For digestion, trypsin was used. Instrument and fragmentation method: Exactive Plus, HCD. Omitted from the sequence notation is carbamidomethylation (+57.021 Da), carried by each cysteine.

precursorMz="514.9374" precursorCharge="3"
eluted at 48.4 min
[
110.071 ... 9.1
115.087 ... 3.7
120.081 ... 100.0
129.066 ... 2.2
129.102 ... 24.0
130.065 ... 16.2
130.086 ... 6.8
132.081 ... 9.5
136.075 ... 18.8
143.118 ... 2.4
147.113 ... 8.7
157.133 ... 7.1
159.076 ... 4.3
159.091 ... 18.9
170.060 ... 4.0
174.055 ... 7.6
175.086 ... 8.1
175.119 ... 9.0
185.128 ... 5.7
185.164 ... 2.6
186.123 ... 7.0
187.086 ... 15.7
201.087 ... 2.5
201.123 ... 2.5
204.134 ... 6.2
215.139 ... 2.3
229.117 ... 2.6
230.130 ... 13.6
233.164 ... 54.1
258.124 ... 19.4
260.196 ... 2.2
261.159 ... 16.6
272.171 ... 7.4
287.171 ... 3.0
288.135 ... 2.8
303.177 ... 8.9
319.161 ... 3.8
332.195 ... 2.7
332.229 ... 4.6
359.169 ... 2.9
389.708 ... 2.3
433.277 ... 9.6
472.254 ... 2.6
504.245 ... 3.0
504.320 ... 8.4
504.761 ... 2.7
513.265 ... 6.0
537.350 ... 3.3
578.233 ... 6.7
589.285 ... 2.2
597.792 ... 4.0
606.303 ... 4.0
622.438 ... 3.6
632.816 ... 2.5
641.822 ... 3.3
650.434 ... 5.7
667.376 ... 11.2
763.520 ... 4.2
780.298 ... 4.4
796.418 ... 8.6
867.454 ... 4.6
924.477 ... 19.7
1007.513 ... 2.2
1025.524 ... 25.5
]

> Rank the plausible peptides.
FLAWTGAEYATGKK (98%)

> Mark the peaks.
147.11 is y(1) +K, 332.23 is y(3) +GK, 433.28 is y(4) +T, 667.38 is y(6) +YA, 796.42 is y(7) +E, 867.45 is y(8) +A, 924.48 is y(9) +G, 1025.52 is y(10) +T, 513.27 is y(10)++, 606.30 is y(11)++ +W, 641.82 is y(12)++ +A, 261.16 is b(2) +FL, 332.20 is b(3) +A, 129.10 is y(1)-H2O, 130.09 is y(1)-NH3, 389.71 is y(7)-H2O++, 1007.51 is y(10)-H2O, 597.79 is y(11)-NH3++, 632.82 is y(12)-H2O++, 233.16 is a(2), 129.07 is int. GA, 157.13 is int. LA-CO, 159.08 is int. TG, 185.13 is int. LA, 186.12 is int. GK, 201.09 is int. AE, 230.13 is int. AW-CO, 258.12 is int. AW, 287.17 is int. TGK, 288.14 is int. WT, 359.17 is int. AWT, 472.25 is int. LAWT, 120.08 is F immonium, 136.08 is Y immonium, 159.09 is W immonium

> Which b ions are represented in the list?
b2 and b3.

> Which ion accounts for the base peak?
The peak at m/z 120.081 is F immonium: the immonium ion of phenylalanine.